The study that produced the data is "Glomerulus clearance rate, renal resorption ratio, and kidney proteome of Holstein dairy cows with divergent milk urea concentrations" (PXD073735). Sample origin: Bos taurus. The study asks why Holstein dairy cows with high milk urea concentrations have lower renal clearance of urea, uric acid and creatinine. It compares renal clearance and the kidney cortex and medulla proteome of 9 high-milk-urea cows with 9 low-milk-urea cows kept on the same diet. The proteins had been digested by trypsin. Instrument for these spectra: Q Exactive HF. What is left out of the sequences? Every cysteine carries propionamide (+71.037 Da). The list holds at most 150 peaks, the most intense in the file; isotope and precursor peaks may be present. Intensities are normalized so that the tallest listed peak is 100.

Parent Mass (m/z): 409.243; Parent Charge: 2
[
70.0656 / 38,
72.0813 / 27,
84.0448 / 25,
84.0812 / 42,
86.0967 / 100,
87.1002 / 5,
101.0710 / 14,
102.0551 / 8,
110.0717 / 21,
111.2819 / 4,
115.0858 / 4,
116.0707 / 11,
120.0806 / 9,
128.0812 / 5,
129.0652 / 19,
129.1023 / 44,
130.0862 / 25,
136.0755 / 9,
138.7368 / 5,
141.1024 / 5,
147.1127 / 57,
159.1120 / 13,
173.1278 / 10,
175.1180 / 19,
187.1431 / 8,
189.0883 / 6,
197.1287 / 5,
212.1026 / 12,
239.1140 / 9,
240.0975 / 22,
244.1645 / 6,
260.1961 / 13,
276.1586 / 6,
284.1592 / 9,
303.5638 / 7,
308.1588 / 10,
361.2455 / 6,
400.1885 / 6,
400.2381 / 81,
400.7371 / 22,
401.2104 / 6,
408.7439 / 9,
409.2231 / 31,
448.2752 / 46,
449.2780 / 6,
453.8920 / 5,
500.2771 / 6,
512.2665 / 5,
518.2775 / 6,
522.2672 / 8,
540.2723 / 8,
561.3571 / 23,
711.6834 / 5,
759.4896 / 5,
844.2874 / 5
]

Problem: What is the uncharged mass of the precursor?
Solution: 816.471 Da, where the mass equals 2 times (m/z − 1.00728).

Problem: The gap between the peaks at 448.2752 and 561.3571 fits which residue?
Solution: Difference 113.0819, in line with leucine or isoleucine (L/I) (residue mass 113.0841).

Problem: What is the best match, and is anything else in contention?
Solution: QQISTLK
Confidence: very strong

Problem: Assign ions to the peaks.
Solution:
84.0448,immonium Q-17
84.0812,immonium K-17
86.0967,immonium L/I
87.1002,immonium L/I isotope
101.0710,a1
129.1023,y1-18
130.0862,y1-17
147.1127,y1
189.0883,internal-ST
239.1140,b2-18
240.0975,b2-17
260.1961,y2
361.2455,y3
400.2381,p-18(2+)
400.7371,p-18(2+) isotope
448.2752,y4
449.2780,y4 isotope
540.2723,b5-18
561.3571,y5

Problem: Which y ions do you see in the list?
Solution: y1, y2, y3, y4 and y5.

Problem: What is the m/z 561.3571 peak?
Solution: m/z 561.3571 is assigned as y5, that is, the last 5 residues (ISTLK), charge 1+.

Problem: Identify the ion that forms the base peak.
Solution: The annotation at m/z 86.0967 is immonium L/I, which stands for the immonium ion of leucine or isoleucine.

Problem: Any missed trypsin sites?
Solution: None.